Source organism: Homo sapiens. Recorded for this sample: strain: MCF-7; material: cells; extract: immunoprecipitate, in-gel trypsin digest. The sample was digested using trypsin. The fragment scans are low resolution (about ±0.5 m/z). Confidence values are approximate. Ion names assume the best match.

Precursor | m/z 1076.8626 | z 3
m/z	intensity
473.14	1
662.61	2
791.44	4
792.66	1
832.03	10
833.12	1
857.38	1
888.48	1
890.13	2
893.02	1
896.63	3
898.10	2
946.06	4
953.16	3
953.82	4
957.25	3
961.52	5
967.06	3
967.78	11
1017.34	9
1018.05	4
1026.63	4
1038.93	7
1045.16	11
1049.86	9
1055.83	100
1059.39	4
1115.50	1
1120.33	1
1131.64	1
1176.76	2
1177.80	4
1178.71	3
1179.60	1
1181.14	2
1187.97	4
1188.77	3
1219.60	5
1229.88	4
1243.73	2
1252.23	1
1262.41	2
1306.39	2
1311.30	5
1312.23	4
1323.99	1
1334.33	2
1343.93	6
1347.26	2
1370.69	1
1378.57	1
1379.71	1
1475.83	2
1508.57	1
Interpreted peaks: y6 = 791.44; y10 = 1177.80; y14^2 = 832.03; b17^2 = 1026.63; b21^2 = 1219.60; y17^2 or b17-H2O^2 = 1017.34; y10 iso1 = 1178.71
Rank 1: DVDE(+14.02)AYM(+15.99)NKVELESRLEGLTDEINFLR
Confidence: 20%
Could also be: D(+14.02)VDEAYM(+15.99)NKVELESRLEGLTDEINFLR (confidence 10%); DVD(+14.02)EAYM(+15.99)NKVELESRLEGLTDEINFLR (confidence 10%)
Precursor neutral mass: 3227.566 Da